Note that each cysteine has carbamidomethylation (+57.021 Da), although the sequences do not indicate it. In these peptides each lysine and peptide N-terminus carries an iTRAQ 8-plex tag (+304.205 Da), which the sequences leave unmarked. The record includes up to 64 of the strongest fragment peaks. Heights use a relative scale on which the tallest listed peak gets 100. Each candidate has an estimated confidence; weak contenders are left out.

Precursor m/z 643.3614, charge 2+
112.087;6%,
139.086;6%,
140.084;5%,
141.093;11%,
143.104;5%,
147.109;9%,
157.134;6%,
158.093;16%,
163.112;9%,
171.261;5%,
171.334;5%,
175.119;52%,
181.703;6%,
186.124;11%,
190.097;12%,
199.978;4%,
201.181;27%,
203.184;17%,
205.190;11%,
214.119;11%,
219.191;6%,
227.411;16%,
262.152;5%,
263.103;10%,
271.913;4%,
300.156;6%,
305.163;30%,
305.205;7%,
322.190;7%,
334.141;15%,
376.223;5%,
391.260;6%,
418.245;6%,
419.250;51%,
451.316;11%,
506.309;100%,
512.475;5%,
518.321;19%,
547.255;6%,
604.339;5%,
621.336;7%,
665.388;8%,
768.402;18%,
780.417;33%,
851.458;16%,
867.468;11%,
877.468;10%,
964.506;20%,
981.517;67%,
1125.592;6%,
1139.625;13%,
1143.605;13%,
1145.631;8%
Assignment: NVFN(deam)ALFR
Confidence: very strong
Mods: deamidation on N4; Chemical formula: C53[13C]7H92N15[15N]O15; Calculated mass: 1284.7133 Da; Share of listed intensity explained: 53%; Bonds covered: 7 of 7; Source protein: Mitochondrial 2-oxoglutarate/malate carrier protein (SLC25A11, A0A452FB86); Location: 163-170; Protein's organism: Capra hircus; Observed mass: 1284.708 Da
Explained peaks:
112.087;6% [immonium R-NH3],
139.086;6% [unknown],
140.084;5% [unknown],
141.093;11% [unknown],
143.104;5% [unknown],
147.109;9% [unknown],
157.134;6% [unknown],
158.093;16% [y(1)-NH3],
163.112;9% [unknown],
171.261;5% [unknown],
171.334;5% [unknown],
175.119;52% [y(1)],
181.703;6% [unknown],
186.124;11% [unknown],
190.097;12% [unknown],
199.978;4% [unknown],
201.181;27% [unknown],
203.184;17% [unknown],
205.190;11% [unknown],
214.119;11% [unknown],
219.191;6% [unknown],
227.411;16% [unknown],
262.152;5% [unknown],
263.103;10% [internal FN(deam)],
271.913;4% [unknown],
300.156;6% [internal N(deam)AL],
305.163;30% [y(2)-NH3],
305.205;7% [unknown],
322.190;7% [y(2)],
334.141;15% [internal FN(deam)A],
376.223;5% [unknown],
391.260;6% [a(1)],
418.245;6% [y(3)-NH3],
419.250;51% [b(1)],
451.316;11% [unknown],
506.309;100% [y(4)],
512.475;5% [unknown],
518.321;19% [b(2)],
547.255;6% [unknown],
604.339;5% [unknown],
621.336;7% [y(5)],
665.388;8% [b(3)],
768.402;18% [y(6)],
780.417;33% [b(4)],
851.458;16% [b(5)],
867.468;11% [y(7)],
877.468;10% [unknown],
964.506;20% [unknown],
981.517;67% [unknown],
1125.592;6% [unknown],
1139.625;13% [unknown],
1143.605;13% [unknown],
1145.631;8% [unknown]

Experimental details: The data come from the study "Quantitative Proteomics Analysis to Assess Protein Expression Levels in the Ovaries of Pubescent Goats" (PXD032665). The material is from Capra hircus. Sample details: strain: Anhui white goat; material: ovary; itraq mix: prepubertal and pubertal ovaries. Cleavage enzyme: trypsin. Spectra were acquired on Q Exactive HF.